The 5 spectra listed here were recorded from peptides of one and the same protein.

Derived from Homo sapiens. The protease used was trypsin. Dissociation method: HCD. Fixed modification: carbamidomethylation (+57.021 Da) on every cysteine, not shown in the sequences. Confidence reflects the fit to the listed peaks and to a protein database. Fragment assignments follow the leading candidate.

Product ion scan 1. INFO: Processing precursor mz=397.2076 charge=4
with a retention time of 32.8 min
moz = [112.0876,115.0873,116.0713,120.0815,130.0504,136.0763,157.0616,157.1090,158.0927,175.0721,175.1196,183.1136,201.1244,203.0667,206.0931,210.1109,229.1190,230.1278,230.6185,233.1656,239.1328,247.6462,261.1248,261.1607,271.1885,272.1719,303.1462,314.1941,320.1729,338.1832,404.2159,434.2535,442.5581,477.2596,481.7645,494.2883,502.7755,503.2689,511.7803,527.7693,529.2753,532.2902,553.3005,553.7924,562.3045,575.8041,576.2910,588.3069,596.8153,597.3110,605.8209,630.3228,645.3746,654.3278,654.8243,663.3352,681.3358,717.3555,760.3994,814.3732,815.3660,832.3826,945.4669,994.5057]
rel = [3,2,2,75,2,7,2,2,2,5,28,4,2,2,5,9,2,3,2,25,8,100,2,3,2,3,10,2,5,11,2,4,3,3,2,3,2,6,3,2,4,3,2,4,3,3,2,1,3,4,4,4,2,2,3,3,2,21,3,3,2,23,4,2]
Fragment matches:
- 112.09: immonium R-NH3
- 120.08: immonium F
- 136.08: immonium Y
- 157.11: y1-H2O
- 158.09: y1-NH3
- 175.07: int. DS-CO
- 175.12: y1
- 201.12: int. LD-CO
- 203.07: int. DS
- 229.12: int. LD
- 233.17: a2
- 239.13: y3-NH3++
- 247.65: y3++
- 261.16: b2
- 314.19: y2-NH3
- 320.17: int. YR
- 404.22: y10+++
- 442.56: y11+++
- 477.26: y3-NH3
- 494.29: y3
- 502.78: y8-H2O++
- 503.27: y8-NH3++
- 511.78: y8++
- 529.28: p+++
- 553.30: y9-H2O++
- 553.79: y9-NH3++
- 562.30: y9++
- 596.82: y10-H2O++
- 597.31: y10-NH3++
- 605.82: y10++
- 654.33: y11-H2O++
- 654.82: y11-NH3++
- 663.34: y11++
Top candidate: FLDSTGSRLDYRR
Certainty: 99%

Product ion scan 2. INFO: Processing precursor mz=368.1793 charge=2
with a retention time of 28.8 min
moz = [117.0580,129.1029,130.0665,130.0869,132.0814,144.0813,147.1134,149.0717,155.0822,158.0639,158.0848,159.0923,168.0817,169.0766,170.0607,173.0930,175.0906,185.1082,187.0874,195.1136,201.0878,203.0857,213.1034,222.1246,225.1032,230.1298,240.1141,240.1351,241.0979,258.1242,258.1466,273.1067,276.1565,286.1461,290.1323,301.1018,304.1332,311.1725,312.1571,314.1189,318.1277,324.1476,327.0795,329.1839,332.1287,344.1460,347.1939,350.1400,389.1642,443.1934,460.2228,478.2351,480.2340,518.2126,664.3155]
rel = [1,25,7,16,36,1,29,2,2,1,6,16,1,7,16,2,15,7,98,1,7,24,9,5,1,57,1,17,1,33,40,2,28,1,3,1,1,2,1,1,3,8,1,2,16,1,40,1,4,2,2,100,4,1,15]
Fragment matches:
- 129.10: y1-H2O
- 130.09: y1-NH3
- 147.11: y1
- 159.09: immonium W
- 173.09: int. AE-CO
- 175.09: int. MA-CO
- 201.09: int. AE
- 203.09: int. MA
- 230.13: a2
- 240.11: b2-H2O
- 258.12: b2
- 258.15: y2-H2O
- 276.16: y2
- 290.13: int. WM-CO
- 314.12: int. MAE-H2O
- 318.13: int. WM
- 324.15: y5-NH3++
- 329.18: y3-H2O
- 332.13: int. MAE
- 347.19: y3
- 389.16: b3
- 460.22: y4-H2O
- 478.24: y4
- 518.21: int. WMAE
- 664.32: y5
Top candidate: AWMAEK
Certainty: 99%

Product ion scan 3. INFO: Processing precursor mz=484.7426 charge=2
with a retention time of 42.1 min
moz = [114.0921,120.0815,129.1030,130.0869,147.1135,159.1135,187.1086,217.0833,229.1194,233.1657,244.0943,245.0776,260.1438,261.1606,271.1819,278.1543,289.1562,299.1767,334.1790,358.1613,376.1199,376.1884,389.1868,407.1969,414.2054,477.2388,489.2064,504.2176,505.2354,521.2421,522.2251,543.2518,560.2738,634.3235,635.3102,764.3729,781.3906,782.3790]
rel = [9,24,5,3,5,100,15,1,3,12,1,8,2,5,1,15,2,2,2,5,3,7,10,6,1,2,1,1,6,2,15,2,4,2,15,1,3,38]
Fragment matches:
- 120.08: immonium F
- 129.10: y1-H2O
- 130.09: y1-NH3
- 147.11: y1
- 159.11: a2
- 187.11: b2
- 217.08: int. DQ[Deamidated]-CO
- 229.12: int. LD
- 233.17: int. FL-CO
- 245.08: int. DQ[Deamidated]
- 260.14: y2-H2O
- 261.16: int. FL
- 278.15: y2
- 334.18: b3
- 358.16: int. LDQ[Deamidated]
- 376.12: int. DQ[Deamidated]M
- 376.19: int. FLD
- 389.19: y3-H2O
- 407.20: y3
- 489.21: int. LDQ[Deamidated]M
- 504.22: y4-H2O
- 505.24: int. FLDQ[Deamidated]
- 522.23: y4
- 635.31: y5
- 764.37: y6-H2O
- 782.38: y6
Top candidate: SVFLDQ[Deamidated]MK
Certainty: 99%

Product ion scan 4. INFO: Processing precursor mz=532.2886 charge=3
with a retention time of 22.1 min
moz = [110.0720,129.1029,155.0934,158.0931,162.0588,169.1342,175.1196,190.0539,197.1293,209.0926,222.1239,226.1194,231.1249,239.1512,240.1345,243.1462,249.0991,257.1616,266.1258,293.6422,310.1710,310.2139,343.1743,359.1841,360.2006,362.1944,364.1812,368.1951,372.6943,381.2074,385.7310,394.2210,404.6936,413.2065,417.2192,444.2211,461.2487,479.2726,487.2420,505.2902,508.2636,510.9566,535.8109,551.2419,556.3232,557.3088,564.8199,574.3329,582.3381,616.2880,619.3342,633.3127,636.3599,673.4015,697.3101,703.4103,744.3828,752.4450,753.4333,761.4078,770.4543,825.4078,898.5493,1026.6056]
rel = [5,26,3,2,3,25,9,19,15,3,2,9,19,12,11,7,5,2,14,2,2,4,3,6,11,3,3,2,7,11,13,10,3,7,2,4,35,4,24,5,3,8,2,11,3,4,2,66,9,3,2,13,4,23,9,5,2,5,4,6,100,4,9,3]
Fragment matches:
- 110.07: immonium H
- 158.09: y1-NH3
- 162.06: a1
- 169.13: int. PV-CO
- 175.12: y1
- 190.05: b1
- 197.13: int. PV
- 222.12: y4-H2O++
- 231.12: y4++
- 243.15: int. NK
- 257.16: int. QK
- 266.13: int. HQ
- 310.21: int. PVL
- 343.17: y3-NH3
- 360.20: y3
- 368.20: b3-CH4SO
- 385.73: y7++
- 394.22: int. KHQ
- 404.69: b6-NH3++
- 413.21: b6++
- 444.22: y4-NH3
- 461.25: y4
- 505.29: y9-NH3++
- 508.26: int. NKHQ
- 510.96: p-CH4SO+++
- 551.24: b4-H2O
- 556.32: y5-H2O
- 557.31: y5-NH3
- 574.33: y5
- 582.34: y10++
- 633.31: b5-CH4SO
- 673.40: y6
- 697.31: b5
- 703.41: y12++
- 752.45: y7-H2O
- 753.43: y7-NH3
- 761.41: b6-CH4SO
- 770.45: y7
- 825.41: b6
- 898.55: y8
- 1026.61: y9
Top candidate: [Acetyl]-M[Oxidation]NKHQKPVLTGQR
Certainty: 99%

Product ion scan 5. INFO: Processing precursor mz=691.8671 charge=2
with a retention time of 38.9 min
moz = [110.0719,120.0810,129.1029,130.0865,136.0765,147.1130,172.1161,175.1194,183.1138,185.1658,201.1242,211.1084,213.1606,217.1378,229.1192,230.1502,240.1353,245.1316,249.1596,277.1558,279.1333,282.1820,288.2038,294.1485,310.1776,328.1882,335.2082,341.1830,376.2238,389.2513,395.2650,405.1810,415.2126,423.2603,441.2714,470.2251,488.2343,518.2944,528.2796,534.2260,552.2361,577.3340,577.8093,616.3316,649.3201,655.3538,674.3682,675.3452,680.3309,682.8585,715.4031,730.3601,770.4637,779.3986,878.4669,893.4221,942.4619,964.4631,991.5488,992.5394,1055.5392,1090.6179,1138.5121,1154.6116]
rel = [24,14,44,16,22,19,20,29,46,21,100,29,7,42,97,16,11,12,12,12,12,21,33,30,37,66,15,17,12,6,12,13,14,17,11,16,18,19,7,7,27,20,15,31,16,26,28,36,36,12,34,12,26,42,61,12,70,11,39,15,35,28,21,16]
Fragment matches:
- 129.10: y1-H2O
- 130.09: y1-NH3
- 136.08: immonium Y
- 147.11: y1
- 185.17: int. VL-CO
- 201.12: a2
- 211.11: b2-H2O
- 213.16: int. VL
- 229.12: b2
- 230.15: y2-CH4SO
- 249.16: int. LY-CO
- 277.16: int. LY
- 294.15: y2
- 310.18: b3-H2O
- 328.19: b3
- 376.22: int. VLY
- 405.18: y3-H2O
- 423.26: b4-H2O
- 441.27: b4
- 488.23: y4-CH4SO
- 528.28: y8++
- 534.23: y4-H2O
- 552.24: y4
- 577.81: y9++
- 616.33: y5-CH4SO
- 680.33: y5
- 682.86: p-H2O++
- 715.40: y6-CH4SO
- 779.40: y6
- 878.47: y7-CH4SO
- 942.46: y7
- 991.55: y8-CH4SO
- 1055.54: y8
- 1090.62: y9-CH4SO
- 1154.61: y9
Top candidate: EVVLYVKEEM[Oxidation]K
Certainty: 99%

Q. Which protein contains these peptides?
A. eIF5-mimic protein 1 (BZW2, Q9Y6E2).

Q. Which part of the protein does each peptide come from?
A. MNKHQKPVLTGQR (1-13), FLDSTGSRLDYRR (51-63), AWMAEK (193-198), EVVLYVKEEMK (274-284), SVFLDQMK (392-399).

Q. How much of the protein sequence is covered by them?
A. Together they cover 51 out of 419 residues (12%).